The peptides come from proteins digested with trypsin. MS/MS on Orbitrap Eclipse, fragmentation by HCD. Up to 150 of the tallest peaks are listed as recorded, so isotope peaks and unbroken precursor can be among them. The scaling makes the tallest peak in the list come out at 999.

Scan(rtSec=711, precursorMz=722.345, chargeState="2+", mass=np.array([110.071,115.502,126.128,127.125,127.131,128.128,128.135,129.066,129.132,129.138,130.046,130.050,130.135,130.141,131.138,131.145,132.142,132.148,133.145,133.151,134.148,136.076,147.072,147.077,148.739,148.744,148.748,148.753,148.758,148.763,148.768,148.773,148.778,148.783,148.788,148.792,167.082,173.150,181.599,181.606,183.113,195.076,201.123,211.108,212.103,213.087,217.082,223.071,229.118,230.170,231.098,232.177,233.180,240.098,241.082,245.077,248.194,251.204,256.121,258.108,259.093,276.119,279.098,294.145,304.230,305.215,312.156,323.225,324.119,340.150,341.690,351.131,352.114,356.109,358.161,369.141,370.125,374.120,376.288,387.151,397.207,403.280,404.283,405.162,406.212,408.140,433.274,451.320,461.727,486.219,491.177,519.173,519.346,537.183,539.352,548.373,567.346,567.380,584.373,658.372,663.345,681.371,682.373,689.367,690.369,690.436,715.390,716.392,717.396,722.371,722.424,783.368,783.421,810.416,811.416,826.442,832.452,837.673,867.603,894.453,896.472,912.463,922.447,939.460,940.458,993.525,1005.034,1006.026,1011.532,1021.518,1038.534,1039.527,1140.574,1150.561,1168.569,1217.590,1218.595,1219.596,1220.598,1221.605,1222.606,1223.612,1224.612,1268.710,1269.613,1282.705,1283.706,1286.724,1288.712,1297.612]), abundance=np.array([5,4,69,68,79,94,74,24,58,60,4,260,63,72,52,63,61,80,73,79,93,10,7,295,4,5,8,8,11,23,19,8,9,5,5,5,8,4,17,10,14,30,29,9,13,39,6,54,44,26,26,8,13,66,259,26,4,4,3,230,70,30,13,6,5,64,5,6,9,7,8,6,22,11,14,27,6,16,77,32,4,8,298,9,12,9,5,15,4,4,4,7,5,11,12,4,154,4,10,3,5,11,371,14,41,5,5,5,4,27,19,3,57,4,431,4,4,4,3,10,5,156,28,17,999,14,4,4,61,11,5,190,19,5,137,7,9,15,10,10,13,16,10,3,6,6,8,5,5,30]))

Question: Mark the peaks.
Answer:
- y1, 147.08
- y2, 276.12
- y3, 405.16
- b1, 404.28
- b2, 567.35
- b3, 682.37
- b4, 811.42
- b5, 940.46
- b6, 1039.53
- b7, 1168.57
- b8, 1297.61
- y1-H2O, 129.07
- y2-H2O, 258.11
- y2-NH3, 259.09
- y3-H2O, 387.15
- y4-H2O, 486.22
- b5-H2O, 922.45
- b6-H2O, 1021.52
- b7-H2O, 1150.56
- a1, 376.29
- a2, 539.35
- a4, 783.42
- a5, 912.46
- a6, 1011.53
- a7, 1140.57
- a8, 1269.61
- int EV-CO, 201.12
- int EV-H2O, 211.11
- int DE-CO, 217.08
- int EV, 229.12
- int DE, 245.08
- int YD, 279.10
- int EEV-H2O, 340.15
- int DEE-H2O, 356.11
- int EEV, 358.16
- int DEE, 374.12
- int YDE, 408.14
- int YDEE, 537.18
- Y immonium, 136.08
- tag ion, 305.22
- reporter, 126.13
- reporter, 127.13
- reporter, 127.13
- reporter, 128.13
- reporter, 128.14
- reporter, 129.13
- reporter, 129.14
- reporter, 130.14
- reporter, 130.14
- reporter, 131.14
- reporter, 131.15
- reporter, 132.14
- reporter, 132.15
- reporter, 133.15
- reporter, 133.15
- reporter, 134.15

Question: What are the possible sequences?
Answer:
- [TMTpro]-VYDEEVEEQ | 99%

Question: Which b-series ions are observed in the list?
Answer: b1, b2, b3, b4, b5, b6, b7 and b8.

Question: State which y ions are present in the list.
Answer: y1, y2 and y3.

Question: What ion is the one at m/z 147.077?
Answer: At m/z 147.077: y1, corresponding to the last residue (Q), charge 1+.

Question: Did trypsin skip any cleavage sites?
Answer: No site was missed.